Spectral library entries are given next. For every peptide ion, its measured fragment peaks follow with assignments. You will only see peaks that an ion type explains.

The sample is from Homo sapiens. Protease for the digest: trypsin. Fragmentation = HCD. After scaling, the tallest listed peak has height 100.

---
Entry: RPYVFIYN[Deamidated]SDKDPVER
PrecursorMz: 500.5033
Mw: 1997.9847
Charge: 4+
mz_array: [120.081,136.075,175.119,244.129,254.160,304.160,326.169,372.204,417.222,446.186,464.231,473.234,488.298,516.292,521.745,530.747,603.272,612.280,615.308,635.364,663.359,668.826,743.405,748.447,776.444,858.431,945.467,1060.485]
intensity_array: [51,66,21,5,7,8,5,9,30,10,7,26,21,64,5,72,10,68,22,28,100,8,10,23,37,8,7,10]
assignment: ["immonium F","immonium Y","y(1)+","int. DK","b(2)+","y(2)+","int. PVE","y(6)++","b(3)+","int. N[Deamidated]SDK","y(8)-H2O++","y(8)++","a(4)+","b(4)+","y(9)-H2O++","y(9)++","y(10)-H2O++","y(10)++","y(5)+","a(5)+","b(5)+","y(11)++","y(6)+","a(6)+","b(6)+","y(7)+","y(8)+","y(9)+"]
Estimated probability: 99%

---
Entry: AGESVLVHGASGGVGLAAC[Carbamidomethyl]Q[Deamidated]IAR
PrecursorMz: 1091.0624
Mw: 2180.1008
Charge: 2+
mz_array: [110.072,175.120,246.159,258.111,271.141,282.184,300.195,313.188,416.219,426.200,444.214,539.288,557.297,638.364,648.317,656.366,719.357,763.385,790.390,793.424,812.916,813.421,850.442,869.457,918.994,921.488,960.500,962.516,1008.525,1082.065,1116.580,1173.615,1260.645,1331.675,1388.702,1525.763,1624.833,1737.929]
intensity_array: [18,29,13,11,46,10,12,20,12,24,21,23,39,16,15,20,15,87,23,57,18,25,25,16,12,25,30,14,10,21,13,27,40,23,100,96,21,11]
assignment: ["immonium H","y(1)+","y(2)+","b(3)+","int. GGVG","int. SVL-H2O","int. SVL","int. GLAA","a(5)+","b(5)-H2O+","b(5)+","b(6)-H2O+","b(6)+","b(7)-H2O+","y(5)+","b(7)+","y(6)+","y(16)++","y(7)+","b(8)+","y(17)++","y(17)++ M+1","b(9)+","y(18)++","y(19)++","b(10)+","y(9)+","y(20)++","b(11)+","p-H2O++","y(11)+","y(12)+","y(13)+","y(14)+","y(15)+","y(16)+","y(17)+","y(18)+"]
Estimated probability: 99%